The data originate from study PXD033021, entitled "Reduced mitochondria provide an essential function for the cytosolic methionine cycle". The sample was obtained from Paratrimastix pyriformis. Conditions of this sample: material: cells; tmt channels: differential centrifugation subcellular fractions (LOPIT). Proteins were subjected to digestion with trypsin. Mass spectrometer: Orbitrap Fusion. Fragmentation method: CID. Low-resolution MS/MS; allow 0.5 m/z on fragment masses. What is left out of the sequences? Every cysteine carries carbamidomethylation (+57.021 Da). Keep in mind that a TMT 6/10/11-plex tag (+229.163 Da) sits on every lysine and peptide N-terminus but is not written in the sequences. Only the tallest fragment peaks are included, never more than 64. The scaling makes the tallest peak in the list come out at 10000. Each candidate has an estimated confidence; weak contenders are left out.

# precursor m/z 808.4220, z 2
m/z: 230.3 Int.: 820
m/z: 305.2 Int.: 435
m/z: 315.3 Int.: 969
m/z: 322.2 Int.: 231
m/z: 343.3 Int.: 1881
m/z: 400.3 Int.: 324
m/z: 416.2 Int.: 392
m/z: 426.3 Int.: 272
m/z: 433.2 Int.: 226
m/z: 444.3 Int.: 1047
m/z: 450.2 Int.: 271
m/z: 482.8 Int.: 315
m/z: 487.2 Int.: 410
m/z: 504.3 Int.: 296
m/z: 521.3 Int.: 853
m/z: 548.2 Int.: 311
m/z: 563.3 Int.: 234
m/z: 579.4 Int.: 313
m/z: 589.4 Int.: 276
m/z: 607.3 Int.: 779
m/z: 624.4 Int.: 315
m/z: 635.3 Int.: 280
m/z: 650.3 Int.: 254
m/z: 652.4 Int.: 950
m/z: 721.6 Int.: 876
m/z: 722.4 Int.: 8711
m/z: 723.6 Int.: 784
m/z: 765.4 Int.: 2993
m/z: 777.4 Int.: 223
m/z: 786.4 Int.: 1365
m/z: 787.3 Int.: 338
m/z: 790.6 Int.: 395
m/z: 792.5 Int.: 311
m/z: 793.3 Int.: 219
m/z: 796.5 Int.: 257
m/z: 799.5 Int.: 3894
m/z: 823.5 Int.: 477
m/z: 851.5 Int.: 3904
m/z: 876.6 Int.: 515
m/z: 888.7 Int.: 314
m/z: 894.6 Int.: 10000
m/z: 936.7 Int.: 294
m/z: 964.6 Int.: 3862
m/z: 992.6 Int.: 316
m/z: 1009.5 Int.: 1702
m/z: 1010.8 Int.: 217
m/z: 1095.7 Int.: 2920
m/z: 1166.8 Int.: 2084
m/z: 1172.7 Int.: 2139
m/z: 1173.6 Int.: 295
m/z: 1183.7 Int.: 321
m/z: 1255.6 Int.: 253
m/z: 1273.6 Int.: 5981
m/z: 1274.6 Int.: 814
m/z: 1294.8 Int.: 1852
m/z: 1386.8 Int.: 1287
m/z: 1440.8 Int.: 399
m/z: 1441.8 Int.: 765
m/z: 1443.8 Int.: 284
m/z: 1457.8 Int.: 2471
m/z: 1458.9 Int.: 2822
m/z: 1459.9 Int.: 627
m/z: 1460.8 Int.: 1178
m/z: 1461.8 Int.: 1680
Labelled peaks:
ion	m/z
y2	322.2
y3	450.2
y4	521.3
y5	652.4
y6	765.4
y7	894.6
y8	1009.5
y9	1172.7
y10	1273.6
b1	343.3
b2	444.3
b3	607.3
b4	722.4
b5	851.5
b6	964.6
b7	1095.7
b8	1166.8
b9	1294.8
b10	1441.8
y2-NH3	305.2
y3-NH3	433.2
y4-NH3	504.3
y5-NH3	635.3
y10-H2O	1255.6
b2-H2O	426.3
b3-H2O	589.4
a1	315.3
a3	579.4
a5	823.5
prec-H2O++	799.5
b4 M+1	723.6
y9 M+1	1173.6
y10 M+1	1274.6
Peptide: LTYDELMAQFR
Estimated probability: 0.99
Runners-up: none close
Mods: only the fixed ones
Formula: C70[13C]4H115N16[15N]O21S
Calculated mass: 1614.8279 Da
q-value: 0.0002
Protein match: Vesicle-fusing ATPase (PAPYR_9961, A0ABQ8U9R8)
Order not fixed by the main ion series: none